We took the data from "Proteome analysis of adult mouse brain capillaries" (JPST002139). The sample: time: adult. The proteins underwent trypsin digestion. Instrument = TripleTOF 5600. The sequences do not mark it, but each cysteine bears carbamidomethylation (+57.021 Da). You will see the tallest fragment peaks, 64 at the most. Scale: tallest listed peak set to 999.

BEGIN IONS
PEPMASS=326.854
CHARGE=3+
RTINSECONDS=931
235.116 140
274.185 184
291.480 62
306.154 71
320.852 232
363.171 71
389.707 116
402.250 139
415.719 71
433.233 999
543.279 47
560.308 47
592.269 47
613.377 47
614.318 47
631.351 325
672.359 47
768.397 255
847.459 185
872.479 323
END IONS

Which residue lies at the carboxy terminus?
Arginine (R)

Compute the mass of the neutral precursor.
977.540 Da, i.e. (m/z − 1.00728) × 3.

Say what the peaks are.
[(274.185, "y2"), (402.250, "y3"), (560.308, "y5"), (631.351, "y6"), (768.397, "y7"), (433.233, "y8++"), (543.279, "y5-NH3"), (614.318, "y6-NH3"), (847.459, "y8-H2O"), (320.852, "prec-H2O+++"), (235.116, "PH internal"), (306.154, "PHA internal")]

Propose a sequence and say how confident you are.
LPHAGTQVR
ID confidence: 99%
Alternative assignments: none

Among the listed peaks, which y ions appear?
y2, y3, y5, y6, y7 and y8.